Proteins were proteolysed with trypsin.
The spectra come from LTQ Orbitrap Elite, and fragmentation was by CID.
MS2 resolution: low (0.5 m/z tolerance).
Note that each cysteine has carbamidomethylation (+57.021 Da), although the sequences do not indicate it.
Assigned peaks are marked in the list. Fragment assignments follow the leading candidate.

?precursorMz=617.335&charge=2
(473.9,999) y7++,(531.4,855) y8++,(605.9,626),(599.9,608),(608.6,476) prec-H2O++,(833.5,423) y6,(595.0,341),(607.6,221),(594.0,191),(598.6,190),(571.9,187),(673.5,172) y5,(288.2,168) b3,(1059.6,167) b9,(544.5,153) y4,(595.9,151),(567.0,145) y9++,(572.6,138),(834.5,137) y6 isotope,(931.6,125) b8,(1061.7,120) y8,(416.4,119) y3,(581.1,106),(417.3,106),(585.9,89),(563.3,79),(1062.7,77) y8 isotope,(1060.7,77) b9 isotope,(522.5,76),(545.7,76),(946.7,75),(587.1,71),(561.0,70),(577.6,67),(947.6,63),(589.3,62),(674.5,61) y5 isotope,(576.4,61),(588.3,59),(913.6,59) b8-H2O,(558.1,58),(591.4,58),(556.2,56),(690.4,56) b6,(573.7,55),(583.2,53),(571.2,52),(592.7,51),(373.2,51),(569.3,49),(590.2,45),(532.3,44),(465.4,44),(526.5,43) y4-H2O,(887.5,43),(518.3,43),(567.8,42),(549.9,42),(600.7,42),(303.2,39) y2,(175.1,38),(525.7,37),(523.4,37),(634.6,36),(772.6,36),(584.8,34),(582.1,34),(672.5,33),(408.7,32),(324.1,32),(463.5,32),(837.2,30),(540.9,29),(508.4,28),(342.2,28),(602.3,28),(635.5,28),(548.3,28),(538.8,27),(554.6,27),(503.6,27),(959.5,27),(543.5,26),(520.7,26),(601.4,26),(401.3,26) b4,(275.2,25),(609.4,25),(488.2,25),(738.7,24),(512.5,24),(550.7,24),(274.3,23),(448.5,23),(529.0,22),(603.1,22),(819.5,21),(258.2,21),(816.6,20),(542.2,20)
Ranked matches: {"TADICEKLKR": "99%"}
Chemical formula: C51H92N16O17S
Backbone bonds with an ion: 9 of 9
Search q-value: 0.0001
Precursor neutral mass: 1232.655 Da